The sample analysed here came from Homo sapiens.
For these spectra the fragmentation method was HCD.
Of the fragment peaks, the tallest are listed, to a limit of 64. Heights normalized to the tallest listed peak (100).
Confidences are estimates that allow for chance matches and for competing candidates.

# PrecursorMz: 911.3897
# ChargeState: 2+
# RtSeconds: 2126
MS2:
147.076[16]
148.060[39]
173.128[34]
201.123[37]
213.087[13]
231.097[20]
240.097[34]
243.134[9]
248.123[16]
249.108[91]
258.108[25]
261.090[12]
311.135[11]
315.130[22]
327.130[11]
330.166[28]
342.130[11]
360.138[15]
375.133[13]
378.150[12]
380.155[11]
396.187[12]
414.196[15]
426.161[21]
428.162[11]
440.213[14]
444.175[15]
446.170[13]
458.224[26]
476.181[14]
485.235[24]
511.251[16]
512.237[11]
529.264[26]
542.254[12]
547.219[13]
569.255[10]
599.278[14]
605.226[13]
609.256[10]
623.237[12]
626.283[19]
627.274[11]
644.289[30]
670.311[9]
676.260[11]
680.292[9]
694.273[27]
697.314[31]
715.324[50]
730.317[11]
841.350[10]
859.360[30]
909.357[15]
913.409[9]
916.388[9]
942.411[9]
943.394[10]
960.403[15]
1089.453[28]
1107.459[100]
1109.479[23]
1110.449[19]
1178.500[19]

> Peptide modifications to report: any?
Yes. Modification(s): deamidation on Q18.

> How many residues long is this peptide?
18 residues long.

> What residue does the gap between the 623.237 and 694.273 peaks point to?
The step is 71.036; alanine (A) has residue mass 71.037 and matches it.

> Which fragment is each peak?
- y11, 1107.459
- y2, 249.108
- b7, 715.324
- y1, 148.060
- b2, 201.123
- a2, 173.128
- EQ-H2O internal, 240.097
- b7-H2O, 697.314
- b6, 644.289
- y11-H2O, 1089.453
- b3, 330.166
- y7, 694.273
- b4, 458.224
- b5, 529.264
- EQ internal, 258.108
- PTSQA internal, 485.235
- QAD internal, 315.130
- y2-H2O, 231.097
- y12, 1178.500
- b6-H2O, 626.283
- b5-H2O, 511.251
- y3-H2O, 360.138
- PTSQ internal, 414.196
- y9, 909.357
- EQAD internal, 444.175
- b4-H2O, 440.213
- y6-H2O, 605.226
- GGME internal, 375.133
- y6, 623.237
- PTSQAG internal, 542.254
- y3, 378.150
- ME internal, 261.090
- y7-H2O, 676.260
- b5-NH3, 512.237
- LE internal, 243.134

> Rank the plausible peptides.
SLEQADAPTSQAGGMETQ[Deamidated]
Confidence in the match: firm, 99%

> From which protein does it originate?
Syncoilin (SYNC, Q9H7C4), residues 460 to 477.

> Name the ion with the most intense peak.
The identity of the m/z 1107.459 peak is y11: the last 11 residues (PTSQAGGMETQ), charge 1+.